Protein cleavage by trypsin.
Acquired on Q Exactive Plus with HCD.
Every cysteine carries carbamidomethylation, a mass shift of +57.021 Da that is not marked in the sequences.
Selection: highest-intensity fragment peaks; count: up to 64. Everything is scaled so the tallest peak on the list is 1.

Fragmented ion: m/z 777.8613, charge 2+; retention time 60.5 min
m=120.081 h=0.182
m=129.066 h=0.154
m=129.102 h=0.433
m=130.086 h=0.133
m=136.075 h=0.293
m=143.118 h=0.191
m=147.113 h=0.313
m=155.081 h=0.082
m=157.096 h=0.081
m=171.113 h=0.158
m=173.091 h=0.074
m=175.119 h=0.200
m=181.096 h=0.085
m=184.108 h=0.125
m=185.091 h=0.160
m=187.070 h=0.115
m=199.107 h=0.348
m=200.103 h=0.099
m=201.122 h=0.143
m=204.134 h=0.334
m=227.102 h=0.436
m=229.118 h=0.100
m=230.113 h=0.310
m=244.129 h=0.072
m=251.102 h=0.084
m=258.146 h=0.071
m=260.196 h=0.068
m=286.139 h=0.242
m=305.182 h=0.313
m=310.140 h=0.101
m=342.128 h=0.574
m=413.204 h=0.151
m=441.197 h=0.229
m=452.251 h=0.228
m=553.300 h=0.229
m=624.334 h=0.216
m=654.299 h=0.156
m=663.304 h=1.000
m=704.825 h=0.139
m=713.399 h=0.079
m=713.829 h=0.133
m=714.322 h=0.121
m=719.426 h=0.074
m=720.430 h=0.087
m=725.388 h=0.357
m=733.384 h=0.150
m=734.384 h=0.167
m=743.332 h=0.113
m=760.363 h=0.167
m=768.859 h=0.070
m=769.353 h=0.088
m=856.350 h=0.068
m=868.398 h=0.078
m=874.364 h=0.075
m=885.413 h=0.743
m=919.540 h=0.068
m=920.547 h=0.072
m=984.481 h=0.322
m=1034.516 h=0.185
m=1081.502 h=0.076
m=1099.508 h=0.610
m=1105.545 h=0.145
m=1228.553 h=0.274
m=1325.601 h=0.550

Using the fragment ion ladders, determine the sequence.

For precursor m/z 777.8613 and charge 2+: neutral mass 1553.708 Da.

y ladder (C-terminus first), start = water + proton (19.018):
y1 147.113: +128.095 = K
y2 204.134: +57.021 = G
y3 305.182: +101.048 = T
y4 452.251: +147.069 = F
y5 553.300: +101.049 = T
y6 624.334: +71.034 = A
y7 725.388: +101.054 = T
y8 885.413: +160.025 = C(+57.02)
y9 984.481: +99.068 = V
y10 1099.508: +115.027 = D
y11 1228.553: +129.045 = E
y12 1325.601: +97.048 = P
The gap from the last y ion to the whole peptide (MH+) is 229.11, which corresponds to maybe Q + T; order not shown

b series, N-terminal end first, starting from the mass of a proton (1.007):
b? 129.066: +128.059 = maybe Q, or A + G; order not shown
b? 230.113: +101.047 = T

That gives [gap 128.059]TPEDVCTATFTGK; these steps do not settle the rest.

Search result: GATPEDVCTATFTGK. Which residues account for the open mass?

GA weighs 128.059, for the gap of 128.059.
Calculated mass 1553.703 Da; observed 1553.708 Da.

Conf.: 99%
Peak annotations:
147.113 → y(1)
204.134 → y(2)
305.182 → y(3)
452.251 → y(4)
553.300 → y(5)
624.334 → y(6)
725.388 → y(7)
885.413 → y(8)
984.481 → y(9)
1099.508 → y(10)
1228.553 → y(11)
1325.601 → y(12)
663.304 → y(12)(2+)
713.829 → y(13)(2+)
129.066 → b(2)
230.113 → b(3)
129.102 → y(1)-H2O
130.086 → y(1)-NH3
1081.502 → y(10)-H2O
654.299 → y(12)-H2O(2+)
704.825 → y(13)-H2O(2+)
768.859 → parent-H2O(2+)
155.081 → int(AT-H2O)
171.113 → int(TP-CO)
173.091 → int(AT)
181.096 → int(TP-H2O)
199.107 → int(TP)
227.102 → int(PE)
342.128 → int(PED)
441.197 → int(PEDV)
120.081 → imm(F)